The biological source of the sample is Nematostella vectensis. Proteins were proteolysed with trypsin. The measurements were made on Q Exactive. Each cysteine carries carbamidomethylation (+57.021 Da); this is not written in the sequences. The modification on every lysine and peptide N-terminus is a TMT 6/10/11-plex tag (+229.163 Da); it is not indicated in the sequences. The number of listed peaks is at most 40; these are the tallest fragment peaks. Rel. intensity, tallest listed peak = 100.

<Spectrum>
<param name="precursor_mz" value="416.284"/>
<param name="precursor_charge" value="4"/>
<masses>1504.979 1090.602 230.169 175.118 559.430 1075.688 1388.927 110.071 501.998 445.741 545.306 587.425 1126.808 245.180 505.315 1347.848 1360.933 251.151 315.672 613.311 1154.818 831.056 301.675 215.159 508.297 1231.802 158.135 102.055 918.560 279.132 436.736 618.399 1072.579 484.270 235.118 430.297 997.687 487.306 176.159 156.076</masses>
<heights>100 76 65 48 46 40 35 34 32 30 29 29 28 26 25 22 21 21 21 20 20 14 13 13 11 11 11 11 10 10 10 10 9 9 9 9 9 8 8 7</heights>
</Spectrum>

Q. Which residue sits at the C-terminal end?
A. Residue: arginine (R).

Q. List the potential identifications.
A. KPLKPHVR
Match probability: 98%
Not ruled out: none in contention

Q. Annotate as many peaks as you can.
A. imm. H at 110.071 | y1 at 175.118 | tag ion at 230.169 | y4 at 508.297 | a1 at 559.430 | b1 at 587.425 | y7 at 1075.688 | b4 at 1154.818 | a6 at 1360.933 | b6 at 1388.927

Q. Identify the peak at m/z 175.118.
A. The peak at m/z 175.118 is assigned to y1, which represents the last residue (R), charge 1+.

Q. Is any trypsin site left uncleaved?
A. No missed cleavages.

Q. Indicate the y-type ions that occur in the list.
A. y1, y4 and y7.